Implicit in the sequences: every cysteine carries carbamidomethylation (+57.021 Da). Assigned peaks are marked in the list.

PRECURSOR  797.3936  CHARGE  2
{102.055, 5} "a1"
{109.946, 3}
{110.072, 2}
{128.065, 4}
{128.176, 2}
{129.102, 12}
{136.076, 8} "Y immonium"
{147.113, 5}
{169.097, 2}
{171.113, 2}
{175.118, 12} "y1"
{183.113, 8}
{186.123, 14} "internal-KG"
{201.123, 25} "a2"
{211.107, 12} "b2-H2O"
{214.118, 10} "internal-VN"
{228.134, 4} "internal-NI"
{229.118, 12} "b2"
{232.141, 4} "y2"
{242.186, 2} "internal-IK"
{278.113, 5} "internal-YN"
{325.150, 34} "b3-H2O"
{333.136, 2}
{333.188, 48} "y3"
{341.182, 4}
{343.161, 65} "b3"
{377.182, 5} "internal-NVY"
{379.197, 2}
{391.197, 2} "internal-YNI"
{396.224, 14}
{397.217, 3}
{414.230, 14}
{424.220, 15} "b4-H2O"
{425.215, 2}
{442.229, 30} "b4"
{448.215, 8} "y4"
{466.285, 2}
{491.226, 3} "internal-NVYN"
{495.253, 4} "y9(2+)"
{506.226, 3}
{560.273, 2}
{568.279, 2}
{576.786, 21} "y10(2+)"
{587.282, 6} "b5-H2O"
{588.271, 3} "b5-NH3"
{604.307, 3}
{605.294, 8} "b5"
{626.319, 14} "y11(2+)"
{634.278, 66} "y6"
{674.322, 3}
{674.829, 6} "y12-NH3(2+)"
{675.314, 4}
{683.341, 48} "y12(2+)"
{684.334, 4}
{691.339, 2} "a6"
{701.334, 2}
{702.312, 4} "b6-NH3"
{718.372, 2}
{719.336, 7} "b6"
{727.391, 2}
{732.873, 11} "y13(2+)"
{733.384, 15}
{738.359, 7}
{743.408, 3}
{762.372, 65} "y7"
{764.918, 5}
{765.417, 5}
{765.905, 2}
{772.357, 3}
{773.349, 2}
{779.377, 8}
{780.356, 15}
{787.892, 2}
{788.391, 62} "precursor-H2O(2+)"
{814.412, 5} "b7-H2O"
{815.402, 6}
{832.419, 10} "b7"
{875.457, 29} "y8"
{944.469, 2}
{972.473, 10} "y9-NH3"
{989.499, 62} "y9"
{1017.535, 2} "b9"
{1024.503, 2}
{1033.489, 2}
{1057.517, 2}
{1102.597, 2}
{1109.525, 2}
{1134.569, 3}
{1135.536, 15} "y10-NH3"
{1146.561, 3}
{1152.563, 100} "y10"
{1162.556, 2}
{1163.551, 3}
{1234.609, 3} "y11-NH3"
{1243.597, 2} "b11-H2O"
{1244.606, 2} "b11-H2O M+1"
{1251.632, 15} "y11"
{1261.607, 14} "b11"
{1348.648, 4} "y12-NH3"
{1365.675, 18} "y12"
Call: EVNVYNIKGEDTGR
Chance of being right: 99%
Alternative assignments: none close
Modified residues: none
Calculated monoisotopic mass: 1592.7794 Da
Error: -4.3 ppm
Backbone bonds with an ion: 13 of 13
Observed mass: 1592.773 Da
Residues whose order the peaks leave open: none

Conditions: Peptides were produced with trypsin as the protease. Mass spectrometer Orbitrap Exploris 480, fragmentation HCD.